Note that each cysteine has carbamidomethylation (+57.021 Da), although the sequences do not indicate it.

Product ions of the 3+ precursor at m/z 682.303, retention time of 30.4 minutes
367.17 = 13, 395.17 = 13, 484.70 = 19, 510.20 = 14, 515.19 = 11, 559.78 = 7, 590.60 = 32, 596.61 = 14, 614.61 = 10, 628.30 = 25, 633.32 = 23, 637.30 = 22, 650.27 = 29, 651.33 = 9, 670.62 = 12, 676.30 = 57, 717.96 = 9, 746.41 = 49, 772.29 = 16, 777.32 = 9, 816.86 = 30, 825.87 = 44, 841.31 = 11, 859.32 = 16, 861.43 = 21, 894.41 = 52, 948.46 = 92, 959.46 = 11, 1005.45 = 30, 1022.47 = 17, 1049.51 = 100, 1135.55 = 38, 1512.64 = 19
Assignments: b4 395.17, b5 510.20, internal HDFD 515.19, y11-H2O^2 628.30, y5 633.32, y11^2 637.30, precursor-H2O^3 676.30, y6 746.41, b7 772.29, y14-H2O^2 816.86, y14^2 825.87, b8-H2O 841.31, b8 859.32, y7 861.43, y15^2 894.41, y8 948.46, y9 1049.51
Interpretation: ADAHDFDSHTSDLEEISR
Match probability: 99%
Modified residues: none
Molecular formula: C84H125N25O35
Explained intensity: 68%
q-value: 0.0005
Observed mass: 2043.887 Da

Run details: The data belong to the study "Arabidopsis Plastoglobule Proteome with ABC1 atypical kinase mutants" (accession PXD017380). Species sampled: Arabidopsis thaliana. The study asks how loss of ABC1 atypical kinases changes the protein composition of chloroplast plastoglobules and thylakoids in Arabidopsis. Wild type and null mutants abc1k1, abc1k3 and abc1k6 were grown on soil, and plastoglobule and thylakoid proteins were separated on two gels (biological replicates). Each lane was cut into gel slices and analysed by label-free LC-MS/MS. Recorded for this sample: strain: Col-0; time: 2.5 weeks growth; medium: soil, 16 hour photoperiod. The digesting enzyme was trypsin. Which instrument? Q Exactive.